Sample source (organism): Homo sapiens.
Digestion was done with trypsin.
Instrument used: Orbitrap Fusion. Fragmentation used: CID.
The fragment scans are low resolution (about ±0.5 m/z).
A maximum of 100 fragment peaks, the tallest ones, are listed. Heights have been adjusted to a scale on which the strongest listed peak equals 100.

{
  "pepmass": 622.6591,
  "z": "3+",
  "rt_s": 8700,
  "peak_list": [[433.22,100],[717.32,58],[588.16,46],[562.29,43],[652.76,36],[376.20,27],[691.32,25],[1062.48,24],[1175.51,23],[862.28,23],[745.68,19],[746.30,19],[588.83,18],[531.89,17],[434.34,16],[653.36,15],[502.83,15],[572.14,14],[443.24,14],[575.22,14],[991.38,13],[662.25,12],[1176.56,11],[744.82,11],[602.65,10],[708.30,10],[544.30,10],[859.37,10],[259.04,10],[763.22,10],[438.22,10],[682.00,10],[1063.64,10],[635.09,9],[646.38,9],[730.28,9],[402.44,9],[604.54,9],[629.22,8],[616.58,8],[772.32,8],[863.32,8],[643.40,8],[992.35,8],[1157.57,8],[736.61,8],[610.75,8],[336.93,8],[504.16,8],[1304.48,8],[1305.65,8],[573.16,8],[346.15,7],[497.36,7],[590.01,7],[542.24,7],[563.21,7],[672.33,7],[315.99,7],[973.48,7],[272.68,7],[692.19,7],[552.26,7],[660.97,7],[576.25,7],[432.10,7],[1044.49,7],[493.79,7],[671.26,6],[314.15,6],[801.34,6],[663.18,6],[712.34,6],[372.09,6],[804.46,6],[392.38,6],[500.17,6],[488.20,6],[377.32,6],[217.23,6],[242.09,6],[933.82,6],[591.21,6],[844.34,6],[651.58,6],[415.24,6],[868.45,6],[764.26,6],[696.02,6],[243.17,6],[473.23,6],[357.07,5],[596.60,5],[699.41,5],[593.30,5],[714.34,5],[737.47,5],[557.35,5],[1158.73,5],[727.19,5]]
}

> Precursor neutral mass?
From (m/z − 1.00728) × 3 we get 1864.955 Da.

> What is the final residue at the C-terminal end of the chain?
The residue is lysine (K).

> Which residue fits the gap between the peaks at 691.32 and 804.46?
With a residue mass of 113.08, leucine or isoleucine (L/I) matches the gap of 113.14.

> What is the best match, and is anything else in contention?
LQDFASTVEALEEGK(+229.16)
Assignment confidence: very high

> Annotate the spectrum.
376.20 y1+ +K(+229.16) | 433.22 y2+ +G | 562.29 y3+ +E | 691.32 y4+ +E | 346.15 y4++ | 804.46 y5+ +L | 438.22 y6++ +A | 502.83 y7++ +E | 552.26 y8++ +V | 602.65 y9++ +T | 646.38 y10++ +S | 682.00 y11++ +A | 242.09 b2+ +LQ | 357.07 b3+ +D | 504.16 b4+ +F | 575.22 b5+ +A | 662.25 b6+ +S | 763.22 b7+ +T | 862.28 b8+ +V | 991.38 b9+ +E | 1062.48 b10+ +A | 531.89 b10++ | 1175.51 b11+ +L | 588.16 b11++ | 1304.48 b12+ +E | 652.76 b12++ | 717.32 b13++ +E | 745.68 b14++ +G | 415.24 y2-H2O+ | 544.30 y3-H2O+ | 844.34 b8-H2O+ | 708.30 b13-H2O++ | 616.58 precursor-H2O+++ | 377.32 y1+ isotope | 434.34 y2+ isotope | 563.21 y3+ isotope | 576.25 b5+ isotope | 663.18 b6+ isotope | 692.19 y4+ isotope | 764.26 b7+ isotope | 863.32 b8+ isotope | 992.35 b9+ isotope | 1063.64 b10+ isotope | 1176.56 b11+ isotope | 1305.65 b12+ isotope

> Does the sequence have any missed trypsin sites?
None.

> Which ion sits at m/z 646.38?
What appears at m/z 646.38 is y10++, namely the last 10 residues (STVEALEEGK), charge 2+.